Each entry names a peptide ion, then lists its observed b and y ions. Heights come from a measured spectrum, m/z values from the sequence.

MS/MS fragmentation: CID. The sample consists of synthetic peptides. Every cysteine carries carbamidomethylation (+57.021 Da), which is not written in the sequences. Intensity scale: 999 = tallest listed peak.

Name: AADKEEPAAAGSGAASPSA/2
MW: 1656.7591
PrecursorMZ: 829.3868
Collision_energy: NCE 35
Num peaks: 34
274.140 140 y3
361.172 110 y4
386.203 30 b4
432.209 70 y5
477.730 10 b10²⁺
503.246 30 y6
515.246 110 b5
549.757 10 b12²⁺
560.267 90 y7
644.289 789 b6
647.299 110 y8
649.305 20 b15²⁺
692.821 60 b16²⁺
700.836 270 y16²⁺
704.321 759 y9
741.341 190 b7
758.350 170 y17²⁺
775.358 999 y10
784.863 480 b18²⁺
793.868 80 y18²⁺
812.378 330 b8
846.395 180 y11
883.416 589 b9
917.432 40 y12
954.453 789 b10
1011.474 100 b11
1014.485 979 y13
1098.506 230 b12
1143.528 80 y14
1155.528 50 b13
1226.565 290 b14
1272.570 30 y15
1297.602 180 b15
1384.634 470 b16

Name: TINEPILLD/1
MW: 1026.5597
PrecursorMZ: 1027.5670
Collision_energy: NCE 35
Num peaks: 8
458.225 40 b4
555.277 20 b5
570.350 470 y5
668.361 210 b6
699.392 50 y6
781.445 509 b7
813.435 130 y7
894.529 999 b8

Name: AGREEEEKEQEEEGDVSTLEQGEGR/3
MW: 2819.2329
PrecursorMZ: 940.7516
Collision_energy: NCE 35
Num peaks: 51
285.167 20 b3
361.183 10 y3
414.210 40 b4
418.204 100 y4
529.741 130 b9²⁺
538.273 30 y10²⁺
543.252 140 b5
546.263 180 y5
593.770 70 b10²⁺
658.292 120 b11²⁺
672.295 290 b6
675.306 370 y6
722.813 140 b12²⁺
787.334 210 b13²⁺
788.390 300 y7
801.337 410 b7
815.845 70 b14²⁺
873.358 989 b15²⁺
881.890 20 y16²⁺
889.437 350 y8
922.893 450 b16²⁺
929.432 340 b8
946.411 10 y17²⁺
966.409 100 b17²⁺
976.469 999 y9
1010.459 90 y18²⁺
1016.933 50 b18²⁺
1058.475 170 b9
1073.475 130 b19²⁺
1074.980 100 y19²⁺
1075.538 719 y10
1137.996 180 b20²⁺
1139.501 70 y20²⁺
1186.533 60 b10
1190.565 130 y11
1202.025 130 b21²⁺
1204.023 20 y21²⁺
1230.536 50 b22²⁺
1247.586 470 y12
1268.544 20 y22²⁺
1295.057 190 b23²⁺
1315.576 50 b11
1323.568 30 b24²⁺
1376.629 200 y13
1444.619 30 b12
1505.671 110 y14
1573.661 20 b13
1634.714 60 y15
1745.710 30 b15
1762.773 10 y16
1891.815 10 y17